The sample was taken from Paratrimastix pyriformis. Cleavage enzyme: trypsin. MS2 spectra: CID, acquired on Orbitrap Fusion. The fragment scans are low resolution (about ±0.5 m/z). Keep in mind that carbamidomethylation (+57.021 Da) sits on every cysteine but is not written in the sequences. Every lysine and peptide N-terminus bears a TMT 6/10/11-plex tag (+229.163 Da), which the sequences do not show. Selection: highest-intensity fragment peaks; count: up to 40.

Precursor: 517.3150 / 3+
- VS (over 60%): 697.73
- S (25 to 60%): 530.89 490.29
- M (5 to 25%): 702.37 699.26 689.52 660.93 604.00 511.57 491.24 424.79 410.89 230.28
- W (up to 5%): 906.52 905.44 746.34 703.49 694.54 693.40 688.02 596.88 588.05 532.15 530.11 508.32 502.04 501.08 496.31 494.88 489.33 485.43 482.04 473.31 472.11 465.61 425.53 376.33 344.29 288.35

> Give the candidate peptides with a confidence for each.
NFKPDNK (prob. 99%)

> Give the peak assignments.
490.29 y2 | 702.37 y4 | 604.00 y6(2+) | 344.29 b1 | 424.79 b3(2+) | 588.05 b6(2+) | 511.57 precursor-H2O(3+) | 703.49 y4 iso1

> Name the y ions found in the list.
y2, y4 and y6.

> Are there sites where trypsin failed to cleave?
No.

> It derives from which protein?
Cullin 1 (PAPYR_2292, A0ABQ8UQZ9), residues 755 to 761.